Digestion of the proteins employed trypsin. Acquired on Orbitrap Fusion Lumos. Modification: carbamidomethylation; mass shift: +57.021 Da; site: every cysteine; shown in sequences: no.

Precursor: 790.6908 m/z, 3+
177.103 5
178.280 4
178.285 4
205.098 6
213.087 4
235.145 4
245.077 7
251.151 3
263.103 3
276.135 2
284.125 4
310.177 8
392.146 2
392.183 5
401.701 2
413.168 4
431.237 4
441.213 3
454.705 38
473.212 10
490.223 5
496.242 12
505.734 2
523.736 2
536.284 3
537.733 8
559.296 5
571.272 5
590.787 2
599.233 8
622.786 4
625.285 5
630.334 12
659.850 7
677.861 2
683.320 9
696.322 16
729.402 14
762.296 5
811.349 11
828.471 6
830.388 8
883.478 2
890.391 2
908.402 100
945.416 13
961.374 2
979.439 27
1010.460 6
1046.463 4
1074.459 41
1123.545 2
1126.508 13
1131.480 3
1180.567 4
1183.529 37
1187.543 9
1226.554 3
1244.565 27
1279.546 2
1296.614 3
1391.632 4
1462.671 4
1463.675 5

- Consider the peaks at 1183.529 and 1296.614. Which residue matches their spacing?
  Here the gap is 113.085, a match for leucine or isoleucine (L/I) with its residue mass of 113.084.

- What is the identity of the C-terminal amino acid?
  Lysine [K].

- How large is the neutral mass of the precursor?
  It is 2369.051 Da, since (m/z − 1.00728) × 3 gives that value.

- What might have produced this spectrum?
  {"IHGLDM[Oxidation]FDEIGFAPDAEGEYK": "99%"}

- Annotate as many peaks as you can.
  177.10 is internal-GF-CO, 205.10 is internal-GF, 213.09 is internal-PD, 245.08 is internal-DE, 251.15 is b2, 263.10 is internal-FD, 276.14 is internal-GFA, 284.13 is internal-APD, 310.18 is y2, 392.15 is internal-FDE, 413.17 is internal-PDAE, 454.71 is y8++, 473.21 is b8++, 490.22 is y9++, 496.24 is y4, 536.28 is b5, 537.73 is b9++, 599.23 is internal-PDAEGE, 622.79 is b11++, 625.29 is y5, 683.32 is b6, 696.32 is y6, 811.35 is y7, 830.39 is b7, 890.39 is y8-H2O, 908.40 is y8, 945.42 is b8, 979.44 is y9, 1010.46 is b9-CH4SO, 1046.46 is a9, 1074.46 is b9, 1123.55 is b10-CH4SO, 1126.51 is y10, 1180.57 is b11-CH4SO, 1183.53 is y11, 1187.54 is b10, 1226.55 is b11-H2O, 1244.57 is b11, 1296.61 is y12, 1391.63 is b12, 1462.67 is b13, 1463.68 is b13 isotope

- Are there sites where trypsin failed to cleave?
  It has none.

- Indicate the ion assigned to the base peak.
  The ion observed at m/z 908.402 is y8. It represents the last 8 residues (PDAEGEYK), charge 1+.

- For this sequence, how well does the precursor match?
  The deviation from the calculated m/z of 790.6913 is -0.7 ppm.

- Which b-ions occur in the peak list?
  b2, b5, b6, b7, b8, b9, b10, b11, b12 and b13.